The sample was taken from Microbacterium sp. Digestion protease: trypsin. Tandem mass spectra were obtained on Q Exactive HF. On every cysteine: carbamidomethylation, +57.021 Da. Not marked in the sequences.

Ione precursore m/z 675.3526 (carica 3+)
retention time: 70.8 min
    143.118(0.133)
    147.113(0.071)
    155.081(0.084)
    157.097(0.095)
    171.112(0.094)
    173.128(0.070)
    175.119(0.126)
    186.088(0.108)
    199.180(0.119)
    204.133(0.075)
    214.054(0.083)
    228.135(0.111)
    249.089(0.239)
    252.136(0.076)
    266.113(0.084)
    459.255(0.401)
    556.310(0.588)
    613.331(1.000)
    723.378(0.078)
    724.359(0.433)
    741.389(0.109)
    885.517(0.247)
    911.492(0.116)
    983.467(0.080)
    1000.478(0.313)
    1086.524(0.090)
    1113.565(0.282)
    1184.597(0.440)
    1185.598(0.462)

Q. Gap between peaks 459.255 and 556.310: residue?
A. The gap amounts to 97.055; the matching residue is proline (P) at residue mass 97.053.

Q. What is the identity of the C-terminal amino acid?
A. Lysine (K).

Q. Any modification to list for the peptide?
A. No reportable modification.

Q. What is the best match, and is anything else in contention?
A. GVLDLDHSYLAVQGPPGTGK
Reliability: 99%

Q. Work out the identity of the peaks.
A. 143.118 is internal AV-CO, 147.113 is y1, 155.081 is internal GP, 157.097 is b2, 171.112 is internal AV, 186.088 is internal QG, 204.133 is y2, 228.135 is internal VQ, 252.136 is internal GPP, 459.255 is y5, 556.310 is y6, 613.331 is b6, 723.378 is y8-H2O, 724.359 is y8-NH3, 741.389 is y8, 911.492 is y10, 1000.478 is b9, 1113.565 is b10, 1184.597 is b11, 1185.598 is b11 isotope

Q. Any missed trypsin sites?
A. None were missed.

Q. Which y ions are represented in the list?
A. y1, y2, y5, y6, y8 and y10.

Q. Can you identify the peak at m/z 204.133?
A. m/z 204.133 represents y2, namely the last 2 residues (GK), charge 1+.

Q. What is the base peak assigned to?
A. m/z 613.331 is labelled b6, which refers to the first 6 residues (GVLDLD), charge 1+.